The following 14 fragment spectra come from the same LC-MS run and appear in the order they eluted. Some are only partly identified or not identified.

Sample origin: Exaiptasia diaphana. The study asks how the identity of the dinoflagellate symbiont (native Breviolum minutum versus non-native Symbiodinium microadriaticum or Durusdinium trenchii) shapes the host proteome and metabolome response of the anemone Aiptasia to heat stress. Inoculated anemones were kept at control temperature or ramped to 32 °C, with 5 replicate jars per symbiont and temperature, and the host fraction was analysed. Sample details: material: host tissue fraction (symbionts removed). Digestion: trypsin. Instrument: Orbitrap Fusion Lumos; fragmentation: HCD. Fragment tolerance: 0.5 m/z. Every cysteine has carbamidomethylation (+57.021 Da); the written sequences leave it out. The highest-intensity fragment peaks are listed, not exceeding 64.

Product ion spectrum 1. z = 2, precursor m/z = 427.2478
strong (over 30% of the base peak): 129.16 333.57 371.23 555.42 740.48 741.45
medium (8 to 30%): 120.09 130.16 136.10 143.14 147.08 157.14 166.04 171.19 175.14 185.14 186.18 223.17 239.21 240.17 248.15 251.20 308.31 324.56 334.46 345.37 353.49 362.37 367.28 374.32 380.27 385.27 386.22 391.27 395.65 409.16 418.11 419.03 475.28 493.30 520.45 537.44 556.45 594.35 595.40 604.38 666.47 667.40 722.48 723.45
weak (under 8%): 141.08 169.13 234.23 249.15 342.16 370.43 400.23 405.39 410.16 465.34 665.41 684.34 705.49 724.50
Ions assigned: 147.08 y1; 248.15 y2; 385.27 y3; 555.42 y5; 342.16 y6^2; 740.48 y7; 171.19 b2; 129.16 y1-18; 367.28 y3-18; 665.41 y6-18; 722.48 y7-18; 723.45 y7-17; 143.14 a2; 386.22 y3 M+1; 724.50 y7-17 M+1; 741.45 y7 M+1
First choice: IGQGIHTK
Confidence: 90%
Mods: none
Monoisotopic mass: 852.4818 Da
Bonds covered: 6 of 7
Taxon: Exaiptasia diaphana
Residues the ladder does not order: G4-I5

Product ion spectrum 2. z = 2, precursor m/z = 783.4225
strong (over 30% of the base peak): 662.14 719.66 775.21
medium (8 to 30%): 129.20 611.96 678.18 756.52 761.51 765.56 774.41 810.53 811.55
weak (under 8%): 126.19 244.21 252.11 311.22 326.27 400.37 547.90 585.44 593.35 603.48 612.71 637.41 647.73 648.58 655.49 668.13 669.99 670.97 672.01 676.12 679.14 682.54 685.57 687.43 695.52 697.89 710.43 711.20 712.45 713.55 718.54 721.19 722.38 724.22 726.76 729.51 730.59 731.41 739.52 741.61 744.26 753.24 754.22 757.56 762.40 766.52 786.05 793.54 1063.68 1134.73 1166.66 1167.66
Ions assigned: 244.21 y2; 400.37 y3; 713.55 y6; 810.53 y7; 611.96 y11^2; 756.52 b7; 1166.66 b11; 662.14 b12^2; 129.20 y1-18; 695.52 y6-18; 793.54 y7-17; 1063.68 y9-17; 1134.73 y10-17; 326.27 b3-18; 739.52 b7-17; 774.41 parent-18^2; 757.56 b7 M+1; 811.55 y7 M+1; 1167.66 b11 M+1
First choice: LTEAANRPPSERPK
Confidence: 99%
Mods: none
Monoisotopic mass: 1564.8322 Da
Bonds covered: 5 of 13
Taxon: Exaiptasia diaphana
Residues the ladder does not order: L1-E3, A4-R7, P9-E11, P13-K14

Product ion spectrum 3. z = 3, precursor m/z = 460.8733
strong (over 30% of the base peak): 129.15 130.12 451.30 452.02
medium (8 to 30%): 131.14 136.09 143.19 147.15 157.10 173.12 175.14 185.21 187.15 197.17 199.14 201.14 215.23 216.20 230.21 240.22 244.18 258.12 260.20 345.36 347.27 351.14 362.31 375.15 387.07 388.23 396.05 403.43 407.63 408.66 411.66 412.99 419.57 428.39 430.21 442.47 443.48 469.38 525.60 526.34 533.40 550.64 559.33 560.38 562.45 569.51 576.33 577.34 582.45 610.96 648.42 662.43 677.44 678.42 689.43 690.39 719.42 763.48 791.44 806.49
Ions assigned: 175.14 y1; 388.23 y4; 662.43 y6; 411.66 y7^2; 469.38 y8^2; 569.51 y10^2; 173.12 b2; 244.18 b3; 559.33 b6
First choice: DGASIDCHHGVGR
Confidence: 90%
Mods: only the fixed ones
Monoisotopic mass: 1379.6000 Da
Bonds covered: 7 of 12
Taxon: Exaiptasia diaphana
Residues the ladder does not order: D1-G2, S4-I5, G10-G12

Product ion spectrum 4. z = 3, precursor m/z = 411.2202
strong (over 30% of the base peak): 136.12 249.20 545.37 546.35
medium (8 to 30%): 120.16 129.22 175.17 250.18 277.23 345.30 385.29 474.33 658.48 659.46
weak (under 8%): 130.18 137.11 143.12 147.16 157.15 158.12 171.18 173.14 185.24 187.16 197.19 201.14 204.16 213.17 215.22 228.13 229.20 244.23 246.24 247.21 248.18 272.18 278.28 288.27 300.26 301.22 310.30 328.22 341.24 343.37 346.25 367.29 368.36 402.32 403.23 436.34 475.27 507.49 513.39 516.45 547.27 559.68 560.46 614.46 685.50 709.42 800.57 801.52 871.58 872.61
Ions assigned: 175.17 y1; 288.27 y2; 385.29 y3; 513.39 y4; 614.46 y5; 685.50 y6; 800.57 y7; 871.58 y8; 436.34 y8^2; 516.45 y9^2; 201.14 b2; 157.15 y1-18; 367.29 y3-18; 173.14 a2; 801.52 y7 M+1; 872.61 y8 M+1
First choice: LSCADATKPLR
Confidence: 99%
Mods: only the fixed ones
Monoisotopic mass: 1230.6391 Da
Bonds covered: 9 of 10
Taxon: Exaiptasia diaphana
Residues the ladder does not order: L1-S2

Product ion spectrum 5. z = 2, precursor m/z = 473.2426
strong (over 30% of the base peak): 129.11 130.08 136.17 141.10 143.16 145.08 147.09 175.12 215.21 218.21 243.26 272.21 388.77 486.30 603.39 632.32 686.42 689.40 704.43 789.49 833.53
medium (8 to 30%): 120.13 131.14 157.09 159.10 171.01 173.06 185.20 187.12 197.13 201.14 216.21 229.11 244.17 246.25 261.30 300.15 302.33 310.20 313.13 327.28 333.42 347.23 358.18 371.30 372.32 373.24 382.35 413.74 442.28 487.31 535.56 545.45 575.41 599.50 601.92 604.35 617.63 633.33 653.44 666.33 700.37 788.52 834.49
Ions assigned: none
First choice: no confident match

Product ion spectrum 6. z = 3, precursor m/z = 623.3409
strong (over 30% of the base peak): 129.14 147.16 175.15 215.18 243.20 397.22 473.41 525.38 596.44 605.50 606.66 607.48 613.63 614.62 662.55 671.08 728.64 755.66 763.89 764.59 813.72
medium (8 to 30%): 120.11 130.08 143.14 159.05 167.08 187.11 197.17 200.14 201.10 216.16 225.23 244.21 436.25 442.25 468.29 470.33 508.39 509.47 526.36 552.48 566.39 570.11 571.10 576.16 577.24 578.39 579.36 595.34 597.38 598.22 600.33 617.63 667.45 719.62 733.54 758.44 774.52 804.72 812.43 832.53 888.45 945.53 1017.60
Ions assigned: 175.15 y1; 578.39 y11^2; 606.66 y12^2; 671.08 y13^2; 728.64 y14^2; 763.89 y15^2; 813.72 y16^2; 243.20 b2; 614.62 b13^2; 468.29 y4-17; 605.50 b13-18^2; 215.18 a2; 617.63 parent-18^3
First choice: ELVADQGGASTVVRPGRR
Confidence: 90%
Mods: none
Monoisotopic mass: 1867.0024 Da
Bonds covered: 8 of 17
Taxon: Exaiptasia diaphana
Residues the ladder does not order: E1-L2, G8-V13, R14-R17

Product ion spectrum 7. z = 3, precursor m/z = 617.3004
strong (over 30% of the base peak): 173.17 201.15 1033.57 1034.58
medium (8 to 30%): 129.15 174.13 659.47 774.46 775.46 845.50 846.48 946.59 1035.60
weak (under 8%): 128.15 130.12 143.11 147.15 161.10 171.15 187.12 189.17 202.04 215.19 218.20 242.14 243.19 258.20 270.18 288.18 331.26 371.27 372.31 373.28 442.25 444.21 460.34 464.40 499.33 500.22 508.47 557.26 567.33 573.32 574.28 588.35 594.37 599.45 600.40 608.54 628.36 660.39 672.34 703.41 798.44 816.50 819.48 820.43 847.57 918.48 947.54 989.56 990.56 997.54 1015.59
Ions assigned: none
First choice: unknown

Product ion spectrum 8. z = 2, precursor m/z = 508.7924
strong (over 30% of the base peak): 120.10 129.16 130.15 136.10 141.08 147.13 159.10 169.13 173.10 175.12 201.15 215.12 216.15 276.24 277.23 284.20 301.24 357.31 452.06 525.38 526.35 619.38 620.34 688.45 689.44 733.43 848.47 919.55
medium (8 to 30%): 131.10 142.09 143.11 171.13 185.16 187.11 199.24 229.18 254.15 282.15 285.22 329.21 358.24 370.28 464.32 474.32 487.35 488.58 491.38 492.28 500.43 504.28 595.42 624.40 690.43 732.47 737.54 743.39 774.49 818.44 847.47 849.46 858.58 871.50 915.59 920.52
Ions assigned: 147.13 y1; 357.31 y3; 525.38 y5; 688.45 y6; 858.58 y8; 915.59 y9; 159.10 b2; 216.15 b3; 329.21 b4; 129.16 y1-18; 141.08 b2-18; 474.32 b5-18; 301.24 a4; 464.32 a5; 136.10 immonium Y; 358.24 y3 M+1; 526.35 y5 M+1
First choice: TGGLYPAPLK
Confidence: 95%
Mods: none
Monoisotopic mass: 1015.5702 Da
Bonds covered: 7 of 9
Taxon: Exaiptasia diaphana
Residues the ladder does not order: P6-A7, P8-L9

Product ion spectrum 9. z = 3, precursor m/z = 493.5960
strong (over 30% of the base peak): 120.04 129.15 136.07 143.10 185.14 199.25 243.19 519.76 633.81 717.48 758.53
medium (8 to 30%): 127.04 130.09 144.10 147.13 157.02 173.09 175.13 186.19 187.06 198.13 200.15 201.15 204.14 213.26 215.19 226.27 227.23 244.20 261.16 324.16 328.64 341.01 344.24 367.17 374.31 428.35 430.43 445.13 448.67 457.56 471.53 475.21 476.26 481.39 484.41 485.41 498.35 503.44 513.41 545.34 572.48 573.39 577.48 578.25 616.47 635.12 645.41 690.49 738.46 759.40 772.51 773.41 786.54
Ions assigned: 147.13 y1; 204.14 y2; 367.17 y3; 738.46 y6; 519.76 y9^2; 577.48 y10^2; 633.81 y11^2; 690.49 y12^2; 213.26 b2; 129.15 y1-18; 185.14 a2; 136.07 immonium Y
First choice: VILDDGKEIEYGK
Confidence: 98%
Mods: none
Monoisotopic mass: 1477.7664 Da
Bonds covered: 8 of 12
Taxon: Exaiptasia diaphana
Residues the ladder does not order: D5-K7, E8-E10

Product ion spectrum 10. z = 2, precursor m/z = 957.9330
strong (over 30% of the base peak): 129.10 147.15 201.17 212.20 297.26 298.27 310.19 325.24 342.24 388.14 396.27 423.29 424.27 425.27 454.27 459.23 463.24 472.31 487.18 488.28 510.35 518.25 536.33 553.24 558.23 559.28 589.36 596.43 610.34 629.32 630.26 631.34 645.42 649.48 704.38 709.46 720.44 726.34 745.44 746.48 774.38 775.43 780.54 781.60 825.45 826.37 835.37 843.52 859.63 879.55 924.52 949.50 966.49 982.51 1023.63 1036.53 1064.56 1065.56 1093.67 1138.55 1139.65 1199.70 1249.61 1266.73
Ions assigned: 147.15 y1; 423.29 y3; 510.35 y4; 726.34 y6; 825.45 y7; 924.52 y8; 1023.63 y9; 1138.55 y10; 1266.73 y11; 536.33 b5; 129.10 y1-18; 826.37 y7 M+1; 1139.65 y10 M+1
First choice: TGM[Oxidation]DDIQDVVVSESFEK
Confidence: 99%
Mods: oxidation on M3
Monoisotopic mass: 1913.8564 Da
Bonds covered: 10 of 16
Taxon: Exaiptasia diaphana
Residues the ladder does not order: T1-D5, S12-E13, F15-E16

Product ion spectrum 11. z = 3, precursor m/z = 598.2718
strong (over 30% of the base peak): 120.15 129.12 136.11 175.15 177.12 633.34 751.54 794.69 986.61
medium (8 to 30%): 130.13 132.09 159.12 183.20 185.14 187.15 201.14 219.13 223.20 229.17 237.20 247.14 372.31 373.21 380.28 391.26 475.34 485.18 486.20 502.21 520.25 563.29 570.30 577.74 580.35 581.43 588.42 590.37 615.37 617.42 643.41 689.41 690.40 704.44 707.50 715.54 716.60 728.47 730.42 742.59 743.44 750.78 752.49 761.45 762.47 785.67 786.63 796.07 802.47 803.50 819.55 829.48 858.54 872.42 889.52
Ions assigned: none
First choice: not identified

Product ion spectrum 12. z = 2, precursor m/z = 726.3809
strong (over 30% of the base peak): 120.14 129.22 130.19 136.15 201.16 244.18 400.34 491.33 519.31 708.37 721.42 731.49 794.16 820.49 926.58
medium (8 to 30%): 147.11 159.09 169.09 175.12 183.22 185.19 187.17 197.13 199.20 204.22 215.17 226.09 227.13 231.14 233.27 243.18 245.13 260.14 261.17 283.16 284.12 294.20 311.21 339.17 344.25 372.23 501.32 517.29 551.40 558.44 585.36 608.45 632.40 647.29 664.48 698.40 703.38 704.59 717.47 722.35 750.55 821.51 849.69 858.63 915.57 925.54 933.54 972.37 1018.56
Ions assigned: 147.11 y1; 204.22 y2; 400.34 y4; 558.44 y6; 721.42 y7; 820.49 y8; 372.23 b3; 519.31 b4; 632.40 b5; 731.49 b6; 129.22 y1-18; 187.17 y2-17; 915.57 y9-18; 344.25 a3; 491.33 a4; 501.32 b4-18 or y5; 933.54 y9 or b8-18; 717.47 parent-18^2; 120.14 immonium F; 136.15 immonium Y; 722.35 y7 M+1; 821.51 y8 M+1
First choice: [Gln->pyro-Glu]-QPYFLVYGTPVGK
Confidence: 99%
Mods: cyclisation to pyroglutamate on the N-terminus
Monoisotopic mass: 1450.7497 Da
Bonds covered: 8 of 12
Taxon: Exaiptasia diaphana
Residues the ladder does not order: Q1-Y3, G8-T9, P10-V11

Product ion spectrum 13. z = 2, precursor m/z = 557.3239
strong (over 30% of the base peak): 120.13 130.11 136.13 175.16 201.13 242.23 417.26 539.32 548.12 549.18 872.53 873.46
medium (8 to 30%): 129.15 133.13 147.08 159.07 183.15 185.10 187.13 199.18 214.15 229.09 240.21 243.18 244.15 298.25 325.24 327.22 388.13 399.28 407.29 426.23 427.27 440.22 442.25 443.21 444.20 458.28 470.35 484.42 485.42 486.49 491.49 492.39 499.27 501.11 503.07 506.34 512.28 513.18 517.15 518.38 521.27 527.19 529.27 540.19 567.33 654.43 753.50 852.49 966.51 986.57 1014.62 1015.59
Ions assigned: none
First choice: not identified

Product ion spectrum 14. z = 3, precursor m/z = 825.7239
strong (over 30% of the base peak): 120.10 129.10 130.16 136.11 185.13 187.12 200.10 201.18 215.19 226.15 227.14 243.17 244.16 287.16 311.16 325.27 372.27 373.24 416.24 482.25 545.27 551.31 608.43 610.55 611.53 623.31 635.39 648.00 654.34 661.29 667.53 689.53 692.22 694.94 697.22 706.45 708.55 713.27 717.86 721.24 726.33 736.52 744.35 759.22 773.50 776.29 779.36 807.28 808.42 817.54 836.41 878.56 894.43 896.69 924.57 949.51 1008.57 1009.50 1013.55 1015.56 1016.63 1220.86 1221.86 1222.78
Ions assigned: none
First choice: no peptide assigned